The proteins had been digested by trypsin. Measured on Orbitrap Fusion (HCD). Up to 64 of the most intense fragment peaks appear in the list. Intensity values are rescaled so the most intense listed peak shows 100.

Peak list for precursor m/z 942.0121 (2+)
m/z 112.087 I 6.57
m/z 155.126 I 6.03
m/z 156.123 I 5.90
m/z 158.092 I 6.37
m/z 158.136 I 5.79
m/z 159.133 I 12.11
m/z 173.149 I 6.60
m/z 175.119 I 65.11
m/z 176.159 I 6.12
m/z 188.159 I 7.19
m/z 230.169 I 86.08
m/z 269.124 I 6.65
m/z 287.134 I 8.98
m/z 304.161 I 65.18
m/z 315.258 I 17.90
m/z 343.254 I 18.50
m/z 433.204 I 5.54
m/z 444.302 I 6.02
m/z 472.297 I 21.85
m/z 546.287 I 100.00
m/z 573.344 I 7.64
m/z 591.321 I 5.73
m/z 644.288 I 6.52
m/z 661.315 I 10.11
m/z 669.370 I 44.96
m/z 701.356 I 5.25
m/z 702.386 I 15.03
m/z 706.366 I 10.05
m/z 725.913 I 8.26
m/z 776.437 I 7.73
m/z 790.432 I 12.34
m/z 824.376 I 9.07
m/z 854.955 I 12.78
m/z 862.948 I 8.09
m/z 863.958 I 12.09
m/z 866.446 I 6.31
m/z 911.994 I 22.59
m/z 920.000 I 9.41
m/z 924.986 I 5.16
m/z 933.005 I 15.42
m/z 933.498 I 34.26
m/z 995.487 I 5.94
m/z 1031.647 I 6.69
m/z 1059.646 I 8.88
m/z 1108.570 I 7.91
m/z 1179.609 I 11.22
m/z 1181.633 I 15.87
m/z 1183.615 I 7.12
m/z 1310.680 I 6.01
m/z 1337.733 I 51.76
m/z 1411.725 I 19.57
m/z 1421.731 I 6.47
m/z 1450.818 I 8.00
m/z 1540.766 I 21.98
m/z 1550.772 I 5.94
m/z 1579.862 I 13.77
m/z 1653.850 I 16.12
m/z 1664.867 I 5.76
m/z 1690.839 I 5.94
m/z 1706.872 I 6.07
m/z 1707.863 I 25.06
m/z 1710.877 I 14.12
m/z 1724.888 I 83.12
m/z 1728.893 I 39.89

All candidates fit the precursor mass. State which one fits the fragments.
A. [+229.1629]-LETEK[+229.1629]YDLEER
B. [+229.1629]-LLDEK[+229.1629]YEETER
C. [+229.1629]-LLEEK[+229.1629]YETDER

Candidate A, [+229.1629]-LETEK[+229.1629]YDLEER. Series b and y, matched ions: 24 for A, 8 for B and 7 for C.

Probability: 99%
Annotated peaks:
- 112.087: R-NH3 immonium
- 158.092: y1-NH3
- 175.119: y1
- 230.169: cleaved tag
- 287.134: y2-NH3
- 304.161: y2
- 315.258: a1
- 343.254: b1
- 433.204: y3
- 444.302: a2
- 472.297: b2
- 546.287: y4
- 573.344: b3
- 591.321: y7++
- 644.288: y5-NH3
- 661.315: y5
- 669.370: b7++
- 702.386: b4
- 706.366: y9++
- 725.913: b8++
- 790.432: b9++
- 824.376: y6
- 854.955: b10++
- 933.005: p-H2O++
- 933.498: p-NH3++
- 1031.647: a5
- 1059.646: b5
- 1181.633: y7
- 1310.680: y8
- 1337.733: b7
- 1411.725: y9
- 1450.818: b8
- 1540.766: y10
- 1579.862: b9